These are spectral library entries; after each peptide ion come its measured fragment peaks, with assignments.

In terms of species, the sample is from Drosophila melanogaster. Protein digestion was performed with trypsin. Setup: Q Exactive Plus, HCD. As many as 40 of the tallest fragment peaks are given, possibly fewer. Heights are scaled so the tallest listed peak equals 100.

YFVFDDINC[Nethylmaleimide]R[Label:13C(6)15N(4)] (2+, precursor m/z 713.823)
101.07	13	?
102.06	11	?
110.07	29	?
120.08	82	immonium F
129.10	23	?
136.08	92	immonium Y
137.12	21	?
147.11	15	?
155.13	8	?
157.13	9	?
173.13	13	?
175.12	14	?
183.15	11	?
185.13	19	y1
185.17	32	?
199.07	14	?
199.14	9	?
199.18	12	?
201.12	13	internal DI-CO
211.14	9	?
213.16	18	?
215.14	11	?
219.15	16	?
229.12	8	internal DI
233.13	8	?
249.16	11	?
283.14	100	a2
311.14	86	b2
410.21	10	b3
456.32	8	?
640.31	16	y4
733.40	8	?
755.34	22	y5
834.78	12	?
835.12	12	?
835.45	8	?
870.37	30	y6
961.50	18	?
1017.43	72	y7
1116.50	61	y8
P(correct): 99%

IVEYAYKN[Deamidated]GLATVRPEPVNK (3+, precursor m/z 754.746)
185.17	62	a2
187.07	13	?
213.16	52	b2
226.12	16	?
244.13	14	y2-NH3
258.11	37	?
261.16	34	y2
342.20	27	b3
457.28	19	y4
497.76	13	?
576.30	17	b5
640.87	20	y12++
641.01	30	y17+++
684.03	45	y18+++
698.38	45	y13++
717.05	24	y19+++
734.03	24	?
739.70	23	?
740.03	100	?
749.05	58	?
762.43	30	y14++
798.45	14	?
843.96	46	y15++
879.48	34	y16++
889.90	13	?
903.48	23	b16++
928.43	14	?
952.50	13	y17-NH3++
961.01	27	y17++
1001.54	33	b18++
1011.01	14	?
1025.54	41	y18++
1041.51	20	?
1054.52	26	?
1058.56	23	b19++
1059.06	38	b19++ isotope
1081.51	25	?
1152.55	45	?
1154.59	15	?
1269.62	16	?
P(correct): 98%

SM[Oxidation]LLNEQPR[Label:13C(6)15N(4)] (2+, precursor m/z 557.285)
86.10	62	immonium L/I
87.06	9	immonium N
88.04	13	?
92.05	5	?
127.05	4	?
136.04	9	?
143.08	8	?
143.12	5	?
144.08	10	?
154.05	31	?
155.13	7	?
171.08	14	b2-CH4SO
172.07	66	?
200.04	9	?
218.05	11	?
235.07	73	b2
240.13	11	?
256.18	10	?
257.16	8	?
268.13	9	?
282.18	22	y2
284.16	4	b3-CH4SO
285.16	47	?
348.16	34	b3
355.16	5	internal EQP
410.24	10	y3
483.30	4	?
525.29	12	p-CH4SO++
539.28	11	y4
547.28	6	?
547.78	8	?
612.34	11	?
653.32	46	y5
741.39	15	?
766.41	44	y6
810.41	5	?
828.42	100	?
879.49	62	y7
941.51	9	?
1008.50	6	?
P(correct): 99%

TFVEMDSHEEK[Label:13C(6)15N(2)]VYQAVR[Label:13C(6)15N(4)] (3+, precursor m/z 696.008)
147.11	4	?
185.13	5	y1
199.18	5	?
201.12	5	internal VE-CO
219.15	5	?
221.13	90	a2
229.12	6	internal VE
249.12	47	b2
278.15	4	?
348.19	6	b3
483.29	3	y4
613.30	8	y15+++
638.84	5	y10++
646.36	10	y5
658.36	4	?
662.32	5	y16+++
682.36	15	y11++
686.84	5	?
687.37	4	?
739.87	12	y12++
745.42	6	y6
752.40	26	?
804.89	4	?
805.39	27	y13++
860.91	12	y14-H2O++
869.41	9	?
869.91	52	y14++
881.53	4	y7
910.44	5	y15-H2O++
915.47	4	?
918.43	5	?
918.94	13	?
919.45	100	y15++
972.49	10	?
992.98	4	y16++
1010.58	5	y8
1073.53	6	?
1114.59	3	?
1139.62	4	y9
1164.52	6	?
P(correct): 99%